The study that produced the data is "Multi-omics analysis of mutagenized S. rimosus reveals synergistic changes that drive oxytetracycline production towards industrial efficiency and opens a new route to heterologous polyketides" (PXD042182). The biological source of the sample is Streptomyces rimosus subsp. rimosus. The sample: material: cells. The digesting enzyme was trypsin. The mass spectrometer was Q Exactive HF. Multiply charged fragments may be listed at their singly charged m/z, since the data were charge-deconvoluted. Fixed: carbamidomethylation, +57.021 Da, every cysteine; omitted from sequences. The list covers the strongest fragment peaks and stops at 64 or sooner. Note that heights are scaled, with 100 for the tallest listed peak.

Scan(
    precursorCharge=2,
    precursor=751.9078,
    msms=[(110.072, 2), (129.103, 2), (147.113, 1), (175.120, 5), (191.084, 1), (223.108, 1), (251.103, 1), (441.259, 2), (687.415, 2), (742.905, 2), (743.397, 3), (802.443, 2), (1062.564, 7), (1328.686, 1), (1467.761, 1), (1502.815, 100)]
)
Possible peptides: {"VGQRPYPSVSSAVR": 0.60, "other": 0.40}
Neutral mass: 1501.801 Da
Fragment ions: {"a2": 129.103, "y1": 175.120, "b4": 441.259, "parent-H2O++": 742.905, "parent-NH3++": 743.397, "y8": 802.443, "y10": 1062.564, "b13": 1328.686, "parent": 1502.815}